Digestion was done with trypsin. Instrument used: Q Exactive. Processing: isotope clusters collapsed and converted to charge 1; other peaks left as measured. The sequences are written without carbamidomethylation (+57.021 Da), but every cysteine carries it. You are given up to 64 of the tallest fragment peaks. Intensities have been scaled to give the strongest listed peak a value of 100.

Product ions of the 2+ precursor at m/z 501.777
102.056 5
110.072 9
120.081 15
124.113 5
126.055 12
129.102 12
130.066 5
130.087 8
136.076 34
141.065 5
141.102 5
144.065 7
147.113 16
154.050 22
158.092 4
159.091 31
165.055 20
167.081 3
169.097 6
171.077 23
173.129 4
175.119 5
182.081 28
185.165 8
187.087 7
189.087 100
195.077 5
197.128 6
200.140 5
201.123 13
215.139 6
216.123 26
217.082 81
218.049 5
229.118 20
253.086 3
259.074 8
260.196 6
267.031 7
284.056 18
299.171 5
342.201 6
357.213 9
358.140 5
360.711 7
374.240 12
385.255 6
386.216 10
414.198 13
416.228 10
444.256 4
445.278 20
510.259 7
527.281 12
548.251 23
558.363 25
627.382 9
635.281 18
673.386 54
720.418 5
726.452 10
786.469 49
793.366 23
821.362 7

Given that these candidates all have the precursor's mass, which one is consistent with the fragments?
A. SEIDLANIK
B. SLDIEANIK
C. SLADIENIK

A (SEIDLANIK). b and y ion matches: 8 for A, 5 for B and 4 for C.

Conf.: 99%
Ions assigned: 102.056 is immonium E, 129.102 is y1-18, 130.087 is y1-17, 147.113 is y1, 189.087 is a2, 217.082 is b2, 260.196 is y2, 299.171 is internal-LAN, 342.201 is internal-IDL, 357.213 is y3-17, 374.240 is y3, 414.198 is internal-DLAN, 445.278 is y4, 558.363 is y5, 673.386 is y6, 786.469 is y7